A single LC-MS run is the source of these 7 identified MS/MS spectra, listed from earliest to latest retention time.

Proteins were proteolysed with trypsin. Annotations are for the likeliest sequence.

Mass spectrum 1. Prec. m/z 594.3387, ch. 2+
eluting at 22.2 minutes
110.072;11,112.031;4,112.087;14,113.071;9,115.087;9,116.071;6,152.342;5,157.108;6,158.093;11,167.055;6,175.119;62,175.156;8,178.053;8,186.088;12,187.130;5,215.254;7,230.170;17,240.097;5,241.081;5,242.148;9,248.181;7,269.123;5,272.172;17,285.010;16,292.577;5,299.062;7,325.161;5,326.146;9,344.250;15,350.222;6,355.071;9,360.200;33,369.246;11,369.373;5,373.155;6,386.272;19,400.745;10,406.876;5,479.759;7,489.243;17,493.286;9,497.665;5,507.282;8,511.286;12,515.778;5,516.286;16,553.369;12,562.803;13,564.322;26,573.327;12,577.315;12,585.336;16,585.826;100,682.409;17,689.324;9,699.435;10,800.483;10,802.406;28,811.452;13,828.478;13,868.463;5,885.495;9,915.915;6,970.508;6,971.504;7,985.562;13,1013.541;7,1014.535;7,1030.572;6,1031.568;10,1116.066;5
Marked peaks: 112.09: imm. R-NH3 | 157.11: y1-H2O | 158.09: y1-NH3 | 175.12: y1 | 186.09: int. GQ | 230.17: whole tag | 350.22: b4 2+ | 360.20: y3 | 386.27: b1 | 489.24: y4 | 507.28: b7 2+ | 553.37: b3-NH3 | 585.34: prec-H2O 2+ | 585.83: prec-NH3 2+ | 682.41: b4-NH3 | 689.32: y6 | 699.44: b4 | 800.48: a5 | 802.41: y7 | 811.45: b5-NH3 | 828.48: b5 | 885.50: b6
Shortlist: {"(tmt)-RIAEEGQR": "98%"}
Mods: a TMT 6/10/11-plex tag on the N-terminus; Molecular formula: C46[13C]4H87N16[15N]O16; Precursor error: +0.6 ppm

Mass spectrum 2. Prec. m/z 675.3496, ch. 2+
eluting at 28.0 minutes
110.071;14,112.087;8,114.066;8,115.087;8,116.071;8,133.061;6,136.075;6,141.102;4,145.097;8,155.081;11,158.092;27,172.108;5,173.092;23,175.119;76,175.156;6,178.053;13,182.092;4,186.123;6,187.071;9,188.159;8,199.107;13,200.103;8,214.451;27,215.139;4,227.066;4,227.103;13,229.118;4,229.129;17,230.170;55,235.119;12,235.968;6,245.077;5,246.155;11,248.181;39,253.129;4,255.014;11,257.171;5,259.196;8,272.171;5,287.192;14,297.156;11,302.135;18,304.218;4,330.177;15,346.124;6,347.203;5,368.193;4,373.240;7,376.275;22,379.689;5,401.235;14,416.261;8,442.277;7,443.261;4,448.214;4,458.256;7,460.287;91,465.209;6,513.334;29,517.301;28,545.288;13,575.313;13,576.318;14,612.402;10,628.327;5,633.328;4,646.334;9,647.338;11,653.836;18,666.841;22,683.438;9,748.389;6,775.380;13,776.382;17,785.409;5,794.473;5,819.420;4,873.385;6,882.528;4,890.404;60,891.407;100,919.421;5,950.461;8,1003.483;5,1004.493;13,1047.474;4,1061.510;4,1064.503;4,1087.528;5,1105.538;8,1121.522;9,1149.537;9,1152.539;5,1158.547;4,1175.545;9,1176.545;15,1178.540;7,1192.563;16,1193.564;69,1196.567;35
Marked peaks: 112.09: imm. R-NH3 | 158.09: y1-NH3 | 175.12: y1 | 229.13: y2-NH3 | 230.17: whole tag | 246.16: y2 | 259.20: a1 | 287.19: b1 | 330.18: y3-NH3 | 346.12: int. TED | 347.20: y3 | 373.24: a2 | 401.24: b2 | 442.28: y4-H2O | 443.26: y4-NH3 | 458.26: b3 | 460.29: y4 | 545.29: b4 | 575.31: y5 | 628.33: b5-H2O | 646.33: b5 | 775.38: b6 | 873.39: b7-NH3 | 890.40: b7 | 1003.48: b8 | 1158.55: b10-NH3
Shortlist: {"(tmt)-GNGSTEDLTAR": "99%"}
Mods: a TMT 6/10/11-plex tag on the N-terminus; Molecular formula: C51[13C]4H93N16[15N]O22; Precursor error: +4.5 ppm

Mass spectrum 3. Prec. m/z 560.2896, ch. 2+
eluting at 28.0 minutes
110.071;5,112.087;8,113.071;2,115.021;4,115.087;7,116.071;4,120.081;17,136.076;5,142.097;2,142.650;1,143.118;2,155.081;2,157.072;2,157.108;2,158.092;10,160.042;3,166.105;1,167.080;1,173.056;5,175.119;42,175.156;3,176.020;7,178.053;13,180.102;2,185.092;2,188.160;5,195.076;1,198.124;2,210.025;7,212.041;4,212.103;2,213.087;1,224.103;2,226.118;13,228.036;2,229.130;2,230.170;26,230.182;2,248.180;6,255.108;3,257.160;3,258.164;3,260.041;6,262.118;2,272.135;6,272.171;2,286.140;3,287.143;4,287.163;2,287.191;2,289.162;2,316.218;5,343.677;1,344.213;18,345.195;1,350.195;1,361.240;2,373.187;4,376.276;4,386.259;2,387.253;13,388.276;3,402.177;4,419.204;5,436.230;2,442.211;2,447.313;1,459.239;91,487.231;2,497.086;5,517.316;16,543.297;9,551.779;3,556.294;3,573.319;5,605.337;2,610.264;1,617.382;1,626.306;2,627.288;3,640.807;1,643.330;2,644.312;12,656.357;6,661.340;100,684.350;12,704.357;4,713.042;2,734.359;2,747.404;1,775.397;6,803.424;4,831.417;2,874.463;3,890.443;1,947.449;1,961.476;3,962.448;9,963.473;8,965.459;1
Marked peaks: 112.09: imm. R-NH3 | 120.08: imm. F | 157.11: y1-H2O | 158.09: y1-NH3 | 175.12: y1 | 185.09: int. DP-CO | 198.12: int. PQ-CO | 213.09: int. DP | 226.12: int. PQ | 230.17: whole tag | 262.12: int. FN | 272.14: y2-NH3 | 289.16: y2 | 316.22: a1 | 344.21: b1 | 373.19: int. PQF | 419.20: y3-NH3 | 436.23: y3 | 442.21: b2-NH3 | 459.24: b2 | 487.23: int. PQFN | 551.78: prec-NH3 2+ | 556.29: b3 | 644.31: y5-NH3 | 656.36: a4 | 661.34: y5 | 684.35: b4 | 803.42: a5 | 831.42: b5
Shortlist: {"(tmt)-NDPQFNR": "99%"}
Mods: a TMT 6/10/11-plex tag on the N-terminus; Molecular formula: C45[13C]4H75N14[15N]O15; Precursor error: -2.2 ppm
Probable co-eluting peptide: (tmt)-GVC(cam)GTAVAR [z=2] - 386.26: b2 | 704.36: b5 | 734.36: y7 | 775.40: b6 | 874.46: b7

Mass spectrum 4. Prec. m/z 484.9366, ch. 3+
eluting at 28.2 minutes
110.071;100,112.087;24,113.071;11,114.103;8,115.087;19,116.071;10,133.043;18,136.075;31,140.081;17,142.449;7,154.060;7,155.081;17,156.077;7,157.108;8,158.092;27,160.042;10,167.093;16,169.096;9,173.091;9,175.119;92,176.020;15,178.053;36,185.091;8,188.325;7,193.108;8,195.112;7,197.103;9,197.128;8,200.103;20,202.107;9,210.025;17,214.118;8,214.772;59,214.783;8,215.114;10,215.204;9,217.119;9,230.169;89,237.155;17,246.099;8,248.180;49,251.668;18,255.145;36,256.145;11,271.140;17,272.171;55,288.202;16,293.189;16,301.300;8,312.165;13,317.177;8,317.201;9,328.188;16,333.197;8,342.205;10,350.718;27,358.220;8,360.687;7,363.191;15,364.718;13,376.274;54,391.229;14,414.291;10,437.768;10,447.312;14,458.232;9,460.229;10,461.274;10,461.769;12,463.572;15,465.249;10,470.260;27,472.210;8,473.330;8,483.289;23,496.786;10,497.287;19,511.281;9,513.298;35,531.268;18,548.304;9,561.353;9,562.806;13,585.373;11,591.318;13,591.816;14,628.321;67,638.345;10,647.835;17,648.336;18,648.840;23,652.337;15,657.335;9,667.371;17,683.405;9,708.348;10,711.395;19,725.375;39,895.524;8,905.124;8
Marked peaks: 112.09: imm. R-NH3 | 157.11: y1-H2O | 158.09: y1-NH3 | 175.12: y1 | 230.17: whole tag | 237.16: b2 2+ | 255.15: y2-NH3 | 272.17: y2 | 312.17: y3-NH3 | 317.20: b1 | 363.19: y7 2+ | 364.72: b5 2+ | 460.23: y4 | 461.77: b7 2+ | 497.29: b8 2+ | 513.30: b3-NH3 | 531.27: y5 | 562.81: b9 2+ | 591.32: b10 2+ | 591.82: b10 2+ M+1 | 628.32: y6 | 708.35: y7-NH3 | 711.40: b5-NH3 | 725.38: y7
Shortlist: {"(tmt)-SRGPTPPAMGPR": "99%"}
Mods: a TMT 6/10/11-plex tag on the N-terminus; Molecular formula: C59[13C]4H106N19[15N]O17S; Precursor error: +0.7 ppm; From protein: MAP7 domain-containing protein 1 (MAP7D1, Q3KQU3)

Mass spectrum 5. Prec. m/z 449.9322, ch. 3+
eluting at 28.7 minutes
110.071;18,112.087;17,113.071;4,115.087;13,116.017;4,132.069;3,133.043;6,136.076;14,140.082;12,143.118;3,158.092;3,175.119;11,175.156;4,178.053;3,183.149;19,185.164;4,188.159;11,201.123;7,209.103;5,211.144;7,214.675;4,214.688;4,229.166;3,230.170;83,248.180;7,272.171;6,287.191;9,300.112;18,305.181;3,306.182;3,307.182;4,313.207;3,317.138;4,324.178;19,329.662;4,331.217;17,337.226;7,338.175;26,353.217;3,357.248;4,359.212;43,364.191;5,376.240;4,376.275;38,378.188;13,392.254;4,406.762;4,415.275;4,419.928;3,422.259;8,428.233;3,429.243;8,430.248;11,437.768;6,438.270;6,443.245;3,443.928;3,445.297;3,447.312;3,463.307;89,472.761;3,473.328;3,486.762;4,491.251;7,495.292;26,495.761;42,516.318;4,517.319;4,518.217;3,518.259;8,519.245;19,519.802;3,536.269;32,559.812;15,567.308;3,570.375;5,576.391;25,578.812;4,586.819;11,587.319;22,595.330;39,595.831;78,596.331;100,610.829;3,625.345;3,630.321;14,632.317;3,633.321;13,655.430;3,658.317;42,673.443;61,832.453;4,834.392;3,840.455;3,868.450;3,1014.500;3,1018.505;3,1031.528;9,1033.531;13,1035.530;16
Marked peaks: 112.09: imm. R-NH3 | 133.04: imm. C(cam) | 230.17: whole tag | 329.66: b3-NH3 2+ | 331.22: a1 | 337.23: y4 2+ | 338.18: b3 2+ | 359.21: b1 | 376.28: y1 | 378.19: b4-NH3 2+ | 406.76: y5-NH3 2+ | 415.28: y5 2+ | 443.25: b5 2+ | 443.93: prec-H2O 3+ | 445.30: y2-H2O | 463.31: y2 | 486.76: b6 2+ | 491.25: a2 | 495.29: y6 2+ | 519.25: b2 | 576.39: y3 | 655.43: y4-H2O | 658.32: b3-NH3 | 673.44: y4 | 868.45: b5-NH3
Shortlist: {"(tmt)-EC(cam)RPLSK(tmt)": "99%"}
Mods: a TMT 6/10/11-plex tag on the N-terminus, carbamidomethylation on C2 and a TMT 6/10/11-plex tag on K7; Molecular formula: C52[13C]8H104N14[15N]2O16S; Precursor error: +0.1 ppm; From protein: Small ribosomal subunit protein uS17 (RPS11, P62280)

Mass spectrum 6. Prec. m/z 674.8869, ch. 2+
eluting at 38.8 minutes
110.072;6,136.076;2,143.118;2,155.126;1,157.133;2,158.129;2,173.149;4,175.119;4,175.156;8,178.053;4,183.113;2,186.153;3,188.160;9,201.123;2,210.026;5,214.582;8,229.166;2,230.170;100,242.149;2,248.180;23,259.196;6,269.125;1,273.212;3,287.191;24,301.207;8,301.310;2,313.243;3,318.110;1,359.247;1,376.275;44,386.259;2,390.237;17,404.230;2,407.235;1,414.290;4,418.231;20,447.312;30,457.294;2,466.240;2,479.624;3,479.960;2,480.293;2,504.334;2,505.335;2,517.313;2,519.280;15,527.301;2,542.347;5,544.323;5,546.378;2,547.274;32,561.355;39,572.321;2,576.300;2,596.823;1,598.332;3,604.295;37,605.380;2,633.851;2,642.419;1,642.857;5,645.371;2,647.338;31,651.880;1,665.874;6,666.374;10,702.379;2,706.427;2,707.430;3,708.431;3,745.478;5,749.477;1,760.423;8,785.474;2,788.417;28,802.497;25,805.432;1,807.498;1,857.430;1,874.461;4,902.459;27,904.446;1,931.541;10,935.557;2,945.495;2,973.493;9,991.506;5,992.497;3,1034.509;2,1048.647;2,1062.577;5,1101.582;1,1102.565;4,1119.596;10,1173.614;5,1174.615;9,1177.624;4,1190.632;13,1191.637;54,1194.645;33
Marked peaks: 230.17: whole tag | 242.15: int. GAI | 259.20: a1 | 287.19: b1 | 318.11: int. MEG | 359.25: y1-NH3 | 376.28: y1 | 390.24: a2 | 418.23: b2 | 447.31: y2 | 519.28: a3 | 544.32: y3-NH3 | 547.27: b3 | 561.36: y3 | 576.30: a4 | 604.30: b4 | 666.37: prec-NH3 2+ | 745.48: y5 | 760.42: a6 | 785.47: y6-NH3 | 788.42: b6 | 802.50: y6 | 874.46: a7 | 902.46: b7 | 931.54: y7 | 945.50: a8 | 973.49: b8 | 1062.58: y8
Shortlist: {"(tmt)-GMEGAINAK(tmt)": "99%"}
Mods: a TMT 6/10/11-plex tag on the N-terminus and a TMT 6/10/11-plex tag on K9; Molecular formula: C52[13C]8H103N13[15N]2O17S; Precursor error: +0.5 ppm
Probable co-eluting peptide: (tmt)-AIQVTTGAK(tmt) [z=2] - 414.29: b2 | 504.33: y3 | 542.35: b3 | 605.38: y4 | 706.43: y5

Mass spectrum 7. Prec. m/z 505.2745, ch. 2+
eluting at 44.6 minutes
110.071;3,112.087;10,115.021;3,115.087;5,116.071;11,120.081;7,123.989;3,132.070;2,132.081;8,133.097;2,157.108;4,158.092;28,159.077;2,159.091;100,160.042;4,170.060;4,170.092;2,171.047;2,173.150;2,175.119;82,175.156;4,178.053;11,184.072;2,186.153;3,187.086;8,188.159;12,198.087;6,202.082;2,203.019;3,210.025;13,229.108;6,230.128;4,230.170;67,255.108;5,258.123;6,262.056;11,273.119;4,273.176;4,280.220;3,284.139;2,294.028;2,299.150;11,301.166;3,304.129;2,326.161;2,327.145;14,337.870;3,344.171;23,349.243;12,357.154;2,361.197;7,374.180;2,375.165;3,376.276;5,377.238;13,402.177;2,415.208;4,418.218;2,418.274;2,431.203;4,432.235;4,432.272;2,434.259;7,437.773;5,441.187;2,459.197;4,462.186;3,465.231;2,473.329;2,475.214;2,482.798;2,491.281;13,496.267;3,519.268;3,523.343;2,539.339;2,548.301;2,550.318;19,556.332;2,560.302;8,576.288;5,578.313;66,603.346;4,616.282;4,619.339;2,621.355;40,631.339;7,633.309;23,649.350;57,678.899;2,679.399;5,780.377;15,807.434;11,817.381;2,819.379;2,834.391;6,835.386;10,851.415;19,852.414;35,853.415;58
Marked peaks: 112.09: imm. R-NH3 | 120.08: imm. F | 157.11: y1-H2O | 158.09: y1-NH3 | 159.08: int. SA | 159.09: imm. W | 175.12: y1 | 184.07: int. GGS-H2O | 202.08: int. GGS | 230.13: int. AW-CO | 230.17: whole tag | 258.12: int. AW | 273.12: int. GGSA | 344.17: y2-NH3 | 349.24: a1 | 361.20: y2 | 377.24: b1 | 402.18: int. GSAW | 415.21: y3-NH3 | 432.24: y3 | 434.26: b2 | 491.28: b3 | 496.27: prec-H2O 2+ | 519.27: y4 | 550.32: a4 | 560.30: b4-H2O | 576.29: y5 | 578.31: b4 | 616.28: y6-NH3 | 621.36: a5 | 631.34: b5-H2O | 633.31: y6 | 649.35: b5
Shortlist: {"(tmt)-FGGSAWR": "99%"}
Mods: a TMT 6/10/11-plex tag on the N-terminus; Molecular formula: C44[13C]4H69N12[15N]O11; Precursor error: +0.0 ppm